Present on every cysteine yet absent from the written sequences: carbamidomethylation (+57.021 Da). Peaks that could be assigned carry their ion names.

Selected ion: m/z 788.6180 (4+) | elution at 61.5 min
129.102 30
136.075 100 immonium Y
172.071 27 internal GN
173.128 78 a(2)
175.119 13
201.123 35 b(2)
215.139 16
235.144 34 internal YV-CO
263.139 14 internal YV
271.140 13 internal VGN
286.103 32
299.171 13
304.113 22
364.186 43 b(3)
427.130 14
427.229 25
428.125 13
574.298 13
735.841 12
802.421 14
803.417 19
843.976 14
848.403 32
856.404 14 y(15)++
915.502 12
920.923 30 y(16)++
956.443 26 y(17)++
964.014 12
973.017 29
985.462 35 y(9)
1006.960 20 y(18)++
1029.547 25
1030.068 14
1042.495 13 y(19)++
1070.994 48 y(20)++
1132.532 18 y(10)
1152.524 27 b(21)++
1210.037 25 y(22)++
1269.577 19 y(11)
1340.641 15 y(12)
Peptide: SIYVGNVDYGATAEELEAHFHGCGSVNRV
Confidence: 0.99
Chemical formula: C136H203N39O46S
Explained intensity: 63%
Bonds covered: 14 of 28
Protein match: Polyadenylate-binding protein 2 (PABPN1, Q86U42)
Location: 173-201
Organism: Homo sapiens
Measured neutral mass: 3150.443 Da

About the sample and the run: Biological source: Homo sapiens. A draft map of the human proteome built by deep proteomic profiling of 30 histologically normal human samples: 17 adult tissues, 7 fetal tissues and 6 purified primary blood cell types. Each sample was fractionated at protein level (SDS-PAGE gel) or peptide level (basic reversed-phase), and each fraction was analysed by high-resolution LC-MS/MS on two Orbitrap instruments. Conditions of this sample: clinical group: histologically normal; time: fetal; material: ovary; extract: basic reversed-phase peptide fractionation; method: basic reversed-phase fractionation, LTQ Orbitrap Elite; fraction: 23. For these spectra the fragmentation method was HCD.